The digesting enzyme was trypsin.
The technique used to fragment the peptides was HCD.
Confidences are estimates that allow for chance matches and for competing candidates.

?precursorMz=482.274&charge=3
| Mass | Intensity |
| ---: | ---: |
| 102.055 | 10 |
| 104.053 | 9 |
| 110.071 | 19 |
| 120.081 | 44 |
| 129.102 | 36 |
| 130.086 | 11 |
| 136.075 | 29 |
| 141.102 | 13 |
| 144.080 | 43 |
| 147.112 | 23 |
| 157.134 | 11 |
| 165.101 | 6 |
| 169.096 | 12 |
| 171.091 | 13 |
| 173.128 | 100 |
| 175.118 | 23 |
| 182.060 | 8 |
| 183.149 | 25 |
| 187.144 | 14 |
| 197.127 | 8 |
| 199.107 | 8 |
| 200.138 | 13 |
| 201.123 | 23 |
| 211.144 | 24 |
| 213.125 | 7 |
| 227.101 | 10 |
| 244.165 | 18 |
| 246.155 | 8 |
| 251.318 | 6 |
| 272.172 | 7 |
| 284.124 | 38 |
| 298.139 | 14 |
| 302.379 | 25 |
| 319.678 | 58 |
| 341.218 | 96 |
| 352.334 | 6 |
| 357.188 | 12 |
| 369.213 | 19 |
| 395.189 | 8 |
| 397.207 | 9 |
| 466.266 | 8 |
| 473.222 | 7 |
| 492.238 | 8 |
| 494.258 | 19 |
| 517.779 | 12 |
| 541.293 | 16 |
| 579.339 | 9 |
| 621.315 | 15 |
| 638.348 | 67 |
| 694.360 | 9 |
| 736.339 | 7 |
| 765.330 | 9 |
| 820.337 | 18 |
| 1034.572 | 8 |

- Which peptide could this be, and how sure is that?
  SLPLPEGLPAEPPK (99%)

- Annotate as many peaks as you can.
  173.128 a2 | 341.218 y3 | 638.348 y6 | 319.678 y6²⁺ | 284.124 internal-PEG | 129.102 y1-H2O | 183.149 internal-LP-CO | 211.144 internal-LP | 147.112 y1 | 201.123 b2 | 494.258 internal-PLPEG | 244.165 y2 | 541.293 y5 | 298.139 internal-PAE | 141.102 internal-PA-CO | 169.096 internal-PA | 517.779 y10²⁺ | 130.086 y1-NH3 | 102.055 imm. E | 227.101 internal-PE | 397.207 internal-LPEG | 199.107 internal-PE-CO | 492.238 internal-PAEPP | 395.189 internal-PAEP

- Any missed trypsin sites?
  It has none.